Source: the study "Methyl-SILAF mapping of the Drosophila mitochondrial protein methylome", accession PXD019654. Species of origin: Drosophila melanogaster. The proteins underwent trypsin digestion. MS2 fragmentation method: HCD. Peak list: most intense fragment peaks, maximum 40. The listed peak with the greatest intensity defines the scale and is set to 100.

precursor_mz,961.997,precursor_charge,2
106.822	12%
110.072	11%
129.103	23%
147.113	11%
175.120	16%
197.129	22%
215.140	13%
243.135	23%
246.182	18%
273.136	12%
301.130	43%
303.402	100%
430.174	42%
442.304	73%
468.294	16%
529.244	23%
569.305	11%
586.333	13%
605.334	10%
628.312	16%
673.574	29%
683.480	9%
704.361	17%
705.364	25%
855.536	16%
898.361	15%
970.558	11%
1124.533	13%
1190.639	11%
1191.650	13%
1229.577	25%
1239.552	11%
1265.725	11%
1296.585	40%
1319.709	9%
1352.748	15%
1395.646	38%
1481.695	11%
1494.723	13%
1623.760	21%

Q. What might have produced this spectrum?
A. ELLTEM[Oxidation]GYDGDKIPVVK, 99%

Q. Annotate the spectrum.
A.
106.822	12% n/a
110.072	11% n/a
129.103	23% y_1-H2O
147.113	11% y_1
175.120	16% n/a
197.129	22% n/a
215.140	13% a_2
243.135	23% b_2
246.182	18% y_2
273.136	12% n/a
301.130	43% n/a
303.402	100% n/a
430.174	42% n/a
442.304	73% y_4
468.294	16% n/a
529.244	23% n/a
569.305	11% n/a
586.333	13% n/a
605.334	10% n/a
628.312	16% n/a
673.574	29% n/a
683.480	9% y_6
704.361	17% n/a
705.364	25% n/a
855.536	16% y_8
898.361	15% n/a
970.558	11% y_9
1124.533	13% n/a
1190.639	11% y_11
1191.650	13% y_11 iso1
1229.577	25% n/a
1239.552	11% n/a
1265.725	11% n/a
1296.585	40% n/a
1319.709	9% n/a
1352.748	15% n/a
1395.646	38% n/a
1481.695	11% b_13
1494.723	13% n/a
1623.760	21% n/a

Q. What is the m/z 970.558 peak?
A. The annotation at m/z 970.558 is y_9, which stands for the last 9 residues (DGDKIPVVK), charge 1+.

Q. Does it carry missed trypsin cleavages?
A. After K12; 1 in total.

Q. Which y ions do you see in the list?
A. y1, y2, y4, y6, y8, y9 and y11.